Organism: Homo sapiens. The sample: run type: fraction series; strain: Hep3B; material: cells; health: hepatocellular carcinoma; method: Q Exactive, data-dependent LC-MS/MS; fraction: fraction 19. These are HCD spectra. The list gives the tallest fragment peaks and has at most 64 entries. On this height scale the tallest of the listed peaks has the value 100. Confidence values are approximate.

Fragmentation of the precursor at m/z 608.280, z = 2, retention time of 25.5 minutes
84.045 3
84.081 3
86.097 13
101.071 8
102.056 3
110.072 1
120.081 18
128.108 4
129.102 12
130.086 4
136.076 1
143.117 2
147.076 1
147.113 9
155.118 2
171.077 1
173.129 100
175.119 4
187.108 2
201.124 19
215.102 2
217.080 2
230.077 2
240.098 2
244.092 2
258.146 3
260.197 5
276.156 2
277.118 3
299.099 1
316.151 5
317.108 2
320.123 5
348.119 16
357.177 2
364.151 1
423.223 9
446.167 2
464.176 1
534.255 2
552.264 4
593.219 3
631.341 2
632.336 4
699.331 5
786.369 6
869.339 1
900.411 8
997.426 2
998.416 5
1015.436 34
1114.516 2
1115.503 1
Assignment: TVDNSFEFEK, probability 0.99
Elemental formula: C54H78N12O20; Bonds covered: 8 of 9; Protein match: Probable ribosome biogenesis protein RLP24 (RSL24D1, Q9UHA3); Measured neutral mass: 1214.545 Da; Residues whose order the peaks leave open: T1-V2
Annotated peaks:
- 173.129: a2
- 1015.436: y8
- 201.124: b2
- 120.081: immonium F
- 129.102: y1-H2O
- 423.223: y3
- 147.113: y1
- 900.411: y7
- 786.369: y6
- 316.151: b3
- 998.416: y8-NH3
- 699.331: y5
- 552.264: y4
- 130.086: y1-NH3
- 277.118: int(FE)
- 84.081: immonium K-NH3
- 102.056: immonium E
- 84.045: immonium E-H2O
- 258.146: y2-H2O
- 276.156: y2
- 230.077: int(DN)
- 534.255: y4-H2O
- 215.102: int(VD)
- 317.108: int(DNS)
- 997.426: y8-H2O
- 187.108: int(VD-CO)
- 299.099: int(DNS-H2O)
- 364.151: int(SFE)
- 464.176: int(DNSF)